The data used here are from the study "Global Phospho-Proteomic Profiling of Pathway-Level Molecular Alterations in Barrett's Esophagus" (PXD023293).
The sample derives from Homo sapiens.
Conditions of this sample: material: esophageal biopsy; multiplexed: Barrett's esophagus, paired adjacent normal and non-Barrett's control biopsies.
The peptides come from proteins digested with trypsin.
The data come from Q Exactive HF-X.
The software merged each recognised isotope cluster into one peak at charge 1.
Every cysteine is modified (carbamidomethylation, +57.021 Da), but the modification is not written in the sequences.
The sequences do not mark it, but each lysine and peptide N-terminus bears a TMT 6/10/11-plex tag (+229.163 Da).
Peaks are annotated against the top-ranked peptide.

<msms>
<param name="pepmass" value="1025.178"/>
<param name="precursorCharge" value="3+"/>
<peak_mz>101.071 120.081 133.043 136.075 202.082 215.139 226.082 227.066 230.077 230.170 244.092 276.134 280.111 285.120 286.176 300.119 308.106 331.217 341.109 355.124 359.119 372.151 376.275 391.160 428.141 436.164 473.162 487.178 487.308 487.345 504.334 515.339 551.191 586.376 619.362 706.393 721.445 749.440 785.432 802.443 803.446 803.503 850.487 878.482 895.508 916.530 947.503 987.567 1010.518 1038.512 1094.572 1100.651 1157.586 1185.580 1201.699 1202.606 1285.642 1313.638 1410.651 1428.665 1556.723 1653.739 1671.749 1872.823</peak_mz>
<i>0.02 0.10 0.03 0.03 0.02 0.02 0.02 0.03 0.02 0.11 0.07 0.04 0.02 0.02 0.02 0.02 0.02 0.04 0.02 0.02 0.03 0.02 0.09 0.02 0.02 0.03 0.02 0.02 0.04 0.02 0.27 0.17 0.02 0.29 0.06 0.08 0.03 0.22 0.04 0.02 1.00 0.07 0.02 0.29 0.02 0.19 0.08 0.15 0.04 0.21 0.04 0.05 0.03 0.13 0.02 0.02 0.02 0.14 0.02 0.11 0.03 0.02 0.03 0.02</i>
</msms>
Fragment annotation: 101.07 [Imm-Q] | 120.08 [Imm-F] | 133.04 [Imm-C(cam)] | 136.08 [Imm-Y] | 202.08 [int(NS)] | 215.14 [int(TL)] | 230.08 [int(DN)] | 230.17 [tag ion] | 244.09 [int(QD)] | 276.13 [int(FQ)] | 280.11 [int(CF-CO)] | 286.18 [int(TLA)] | 300.12 [int(PSD)] | 308.11 [int(CF)] | 331.22 [b1] | 359.12 [int(DQD)] | 372.15 [int(QDQ)] | 376.28 [y1] | 391.16 [int(FQD)] | 436.16 [int(CFQ)] | 473.16 [int(DQDN)] | 487.18 [int(QDQD)] | 487.31 [y2-NH3] | 487.35 [a3] | 504.33 [y2] | 515.34 [b3] | 551.19 [int(CFQD)] | 586.38 [b4] | 619.36 [y3] | 706.39 [y4] | 721.45 [a5] | 749.44 [b5] | 785.43 [y5-H2O] | 803.45 [y5] | 850.49 [a6] | 878.48 [b6] | 916.53 [y6] | 987.57 [y7] | 1010.52 [a7] | 1038.51 [b7] | 1100.65 [y8] | 1157.59 [a8] | 1185.58 [b8] | 1201.70 [y9] | 1285.64 [a9] | 1313.64 [b9] | 1410.65 [b10-H2O] | 1428.67 [b10] | 1556.72 [b11] | 1653.74 [b12-H2O] | 1671.75 [b12] | 1872.82 [b14]
Shortlist: {"TALAYECFQDQDNSTLALPSDQK": "99%"}
Calculated monoisotopic mass: 3072.5116 Da | Matched intensity: 92% | Cleavages seen: 20 of 22 | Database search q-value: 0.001 | Source protein: Plakophilin-1 (PKP1, Q13835) | Location: 8-30 | Species: Homo sapiens | Observed mass: 3072.512 Da | Residues the ladder does not order: A2-L3, N13-S14